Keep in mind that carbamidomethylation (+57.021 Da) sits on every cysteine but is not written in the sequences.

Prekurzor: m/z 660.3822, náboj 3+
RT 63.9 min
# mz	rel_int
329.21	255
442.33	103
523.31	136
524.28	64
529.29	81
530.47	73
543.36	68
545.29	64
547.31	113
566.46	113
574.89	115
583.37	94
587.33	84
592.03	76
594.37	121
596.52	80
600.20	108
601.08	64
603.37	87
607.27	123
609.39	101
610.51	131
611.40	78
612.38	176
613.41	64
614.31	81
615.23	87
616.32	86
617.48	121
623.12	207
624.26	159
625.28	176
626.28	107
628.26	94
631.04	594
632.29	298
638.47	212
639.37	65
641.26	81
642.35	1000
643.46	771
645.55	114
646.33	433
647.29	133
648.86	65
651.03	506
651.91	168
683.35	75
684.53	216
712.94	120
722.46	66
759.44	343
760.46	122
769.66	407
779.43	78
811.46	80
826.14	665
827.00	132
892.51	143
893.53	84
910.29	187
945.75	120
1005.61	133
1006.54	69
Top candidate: AFALSGVLPALQQAGLLPAAA [90%]
Modifications: none
Chemical formula: C92H151N23O25
Calculated monoisotopic mass: 1978.1251 Da
Explained intensity: 36%
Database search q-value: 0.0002
Observed mass: 1978.125 Da
Peaks accounted for: 826.14 b17^2+, 646.33 b7, 769.66 b16^2+, 759.44 b8, 329.21 y4, 684.53 b14^2+, 910.29 b19^2+, 612.38 y7, 647.29 b7 isotope, 760.46 b8 isotope, 594.37 y7-H2O, 945.75 b20^2+, 712.94 b15^2+, 547.31 b6, 442.33 y5, 628.26 b7-H2O, 529.29 b6-H2O, 811.46 y9, 683.35 y8, 648.86 b13^2+, 613.41 y7 isotope

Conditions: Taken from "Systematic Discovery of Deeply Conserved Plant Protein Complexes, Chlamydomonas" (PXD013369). Organism: Chlamydomonas reinhardtii. Enzyme: trypsin. Fragment ions were generated by CID. The fragment scans are low resolution (about ±0.5 m/z).